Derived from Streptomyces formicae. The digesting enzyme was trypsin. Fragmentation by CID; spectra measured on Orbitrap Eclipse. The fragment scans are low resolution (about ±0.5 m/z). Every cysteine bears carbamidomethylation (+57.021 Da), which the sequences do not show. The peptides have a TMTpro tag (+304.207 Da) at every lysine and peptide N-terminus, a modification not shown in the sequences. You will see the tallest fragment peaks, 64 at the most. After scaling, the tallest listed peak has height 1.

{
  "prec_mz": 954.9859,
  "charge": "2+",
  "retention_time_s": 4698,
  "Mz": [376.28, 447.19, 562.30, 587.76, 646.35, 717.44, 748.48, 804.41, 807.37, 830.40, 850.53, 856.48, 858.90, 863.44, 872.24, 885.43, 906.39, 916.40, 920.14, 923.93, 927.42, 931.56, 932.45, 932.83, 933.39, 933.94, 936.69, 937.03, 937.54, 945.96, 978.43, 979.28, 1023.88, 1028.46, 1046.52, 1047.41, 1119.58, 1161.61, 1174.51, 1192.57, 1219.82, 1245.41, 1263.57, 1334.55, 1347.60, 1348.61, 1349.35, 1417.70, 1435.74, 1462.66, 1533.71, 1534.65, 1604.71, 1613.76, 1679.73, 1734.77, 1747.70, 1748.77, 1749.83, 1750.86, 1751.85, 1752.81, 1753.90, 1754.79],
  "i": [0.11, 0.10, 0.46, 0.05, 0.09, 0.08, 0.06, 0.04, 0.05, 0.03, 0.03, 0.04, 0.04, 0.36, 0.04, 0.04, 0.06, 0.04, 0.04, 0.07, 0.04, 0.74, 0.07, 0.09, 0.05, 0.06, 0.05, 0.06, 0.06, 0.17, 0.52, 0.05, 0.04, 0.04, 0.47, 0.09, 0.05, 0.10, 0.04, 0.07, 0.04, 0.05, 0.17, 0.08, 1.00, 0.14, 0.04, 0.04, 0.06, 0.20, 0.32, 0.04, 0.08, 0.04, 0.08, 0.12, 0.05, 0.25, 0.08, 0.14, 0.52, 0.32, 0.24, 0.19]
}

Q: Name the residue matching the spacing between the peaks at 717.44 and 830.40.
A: A difference of 112.96 is observed; it matches leucine or isoleucine (L/I), residue mass 113.08.

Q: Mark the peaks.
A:
m/z 646.35: y6
m/z 717.44: y7
m/z 830.40: y8
m/z 931.56: y9
m/z 1046.52: y10
m/z 1161.61: y11
m/z 1347.60: y12
m/z 1462.66: y13
m/z 1533.71: y14
m/z 376.28: b1
m/z 447.19: b2
m/z 562.30: b3
m/z 748.48: b4
m/z 863.44: b5
m/z 978.43: b6
m/z 1192.57: b8
m/z 1263.57: b9
m/z 1334.55: b10
m/z 1435.74: b11
m/z 1734.77: b14
m/z 1028.46: y10-H2O
m/z 1174.51: b8-H2O
m/z 1417.70: b11-H2O
m/z 945.96: prec-H2O++
m/z 932.45: y9 13C
m/z 979.28: b6 13C
m/z 1047.41: y10 13C
m/z 1348.61: y12 13C
m/z 1534.65: y14 13C

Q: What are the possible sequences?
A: AADWDDTLAATGLER
Confidence in the match: 99%

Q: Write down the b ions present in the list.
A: b1, b2, b3, b4, b5, b6, b8, b9, b10, b11 and b14.

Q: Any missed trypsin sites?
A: No.